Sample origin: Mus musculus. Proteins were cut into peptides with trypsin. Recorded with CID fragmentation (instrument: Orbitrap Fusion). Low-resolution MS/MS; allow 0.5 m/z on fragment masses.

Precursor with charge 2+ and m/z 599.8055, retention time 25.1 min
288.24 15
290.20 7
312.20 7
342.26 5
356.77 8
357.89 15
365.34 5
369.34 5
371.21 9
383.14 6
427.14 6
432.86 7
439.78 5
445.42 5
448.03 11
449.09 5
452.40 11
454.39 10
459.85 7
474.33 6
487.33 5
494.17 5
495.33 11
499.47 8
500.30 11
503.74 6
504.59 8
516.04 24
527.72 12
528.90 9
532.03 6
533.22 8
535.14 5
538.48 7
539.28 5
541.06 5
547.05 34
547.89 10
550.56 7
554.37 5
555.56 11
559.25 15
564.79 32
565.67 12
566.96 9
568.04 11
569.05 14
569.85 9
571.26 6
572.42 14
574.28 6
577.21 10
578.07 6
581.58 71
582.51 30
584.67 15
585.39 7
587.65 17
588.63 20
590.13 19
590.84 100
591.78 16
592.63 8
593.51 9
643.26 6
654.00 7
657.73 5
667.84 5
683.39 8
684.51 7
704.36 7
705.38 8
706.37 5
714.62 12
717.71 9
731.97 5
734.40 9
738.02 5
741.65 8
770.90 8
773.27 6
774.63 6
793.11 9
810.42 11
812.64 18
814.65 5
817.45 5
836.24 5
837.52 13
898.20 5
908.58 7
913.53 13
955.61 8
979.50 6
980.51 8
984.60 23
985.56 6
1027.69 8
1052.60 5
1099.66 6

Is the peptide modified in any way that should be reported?
Yes. The peptide carries the following: a heavy SILAC label on K11.

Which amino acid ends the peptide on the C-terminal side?
Lysine, i.e. K.

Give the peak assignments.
{"454.39": "y(4)", "555.56": "y(5)", "683.39": "y(6)", "812.64": "y(7)", "913.53": "y(8)", "984.60": "y(9)", "1099.66": "y(10)", "369.34": "b(4)-H2O", "955.61": "b(9)-H2O", "590.84": "precursor-H2O^2", "985.56": "y(9) isotope"}

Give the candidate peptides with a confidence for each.
VDATEQTDLAK[Label:13C(6)15N(2)] 99%

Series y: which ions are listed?
y4, y5, y6, y7, y8, y9 and y10.